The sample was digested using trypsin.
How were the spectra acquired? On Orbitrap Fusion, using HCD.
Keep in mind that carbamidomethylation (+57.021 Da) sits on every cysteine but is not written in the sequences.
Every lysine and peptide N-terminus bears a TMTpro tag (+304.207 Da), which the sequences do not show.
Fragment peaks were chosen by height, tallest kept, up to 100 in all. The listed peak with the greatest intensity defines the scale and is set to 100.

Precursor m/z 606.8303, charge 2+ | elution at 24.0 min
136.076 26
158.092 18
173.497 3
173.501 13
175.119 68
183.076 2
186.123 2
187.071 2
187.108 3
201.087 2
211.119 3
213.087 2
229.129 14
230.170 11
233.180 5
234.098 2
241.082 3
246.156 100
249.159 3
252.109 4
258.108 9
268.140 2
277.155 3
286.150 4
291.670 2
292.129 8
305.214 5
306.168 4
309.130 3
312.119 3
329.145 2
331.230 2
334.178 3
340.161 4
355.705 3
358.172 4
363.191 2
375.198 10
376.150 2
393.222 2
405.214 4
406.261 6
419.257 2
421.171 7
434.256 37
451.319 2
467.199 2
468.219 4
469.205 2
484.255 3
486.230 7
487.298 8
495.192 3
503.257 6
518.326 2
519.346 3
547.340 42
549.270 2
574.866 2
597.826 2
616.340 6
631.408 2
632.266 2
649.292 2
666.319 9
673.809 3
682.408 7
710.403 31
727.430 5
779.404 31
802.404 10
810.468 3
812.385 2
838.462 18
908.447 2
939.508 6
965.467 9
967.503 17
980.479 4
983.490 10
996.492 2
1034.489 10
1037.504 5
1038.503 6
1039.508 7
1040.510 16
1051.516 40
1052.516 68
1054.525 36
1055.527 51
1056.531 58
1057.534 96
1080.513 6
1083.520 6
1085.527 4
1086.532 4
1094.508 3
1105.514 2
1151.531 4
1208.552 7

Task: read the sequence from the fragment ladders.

Precursor m/z 606.8303, charge 2+, neutral mass 1211.646 Da.

y series from the C-terminal end, starting value H2O + H+ (19.018):
y1 175.119: +156.101 = R
y2 246.156: +71.037 = A
y3 375.198: +129.042 = E
y4 503.257: +128.059 = Q
y5 666.319: +163.062 = Y
y6 779.404: +113.085 = L/I
Subtract the last y ion from the whole peptide (MH+): 433.25 = E with the terminal +304.21

Here is the b series, read from the N-terminus and starting from a proton (1.007):
b1 434.256: +433.249 = E with the terminal +304.21
b2 547.340: +113.084 = L/I
b3 710.403: +163.063 = Y
b4 838.462: +128.059 = Q
b5 967.503: +129.041 = E
Remaining mass between the last b ion and MH+ - H2O: 227.14 = possibly A + R, or L/I + N, or Q + V (order not shown)

Match: ELYQEAR, calculated mass 1211.647 Da. These steps cannot tell L from I.

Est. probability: 99%
What each peak is:
m/z 246.16: y2+
m/z 175.12: y1+
m/z 547.34: b2+
m/z 434.26: b1+
m/z 710.40: b3+
m/z 779.40: y6+
m/z 136.08: Y immonium
m/z 838.46: b4+
m/z 158.09: y1-NH3+
m/z 967.50: b5+
m/z 229.13: y2-NH3+
m/z 375.20: y3+
m/z 258.11: int QE
m/z 666.32: y5+
m/z 292.13: int YQ
m/z 682.41: a3+
m/z 486.23: y4-NH3+
m/z 421.17: int YQE
m/z 406.26: a1+
m/z 939.51: a5+
m/z 503.26: y4+
m/z 305.21: tag ion
m/z 405.21: int LYQ
m/z 358.17: y3-NH3+
m/z 519.35: a2+
m/z 249.16: int LY-CO
m/z 810.47: a4+
m/z 277.16: int LY
m/z 649.29: y5-NH3+
m/z 597.83: precursor-H2O++
m/z 329.15: int QEA
m/z 201.09: int EA
m/z 183.08: int EA-H2O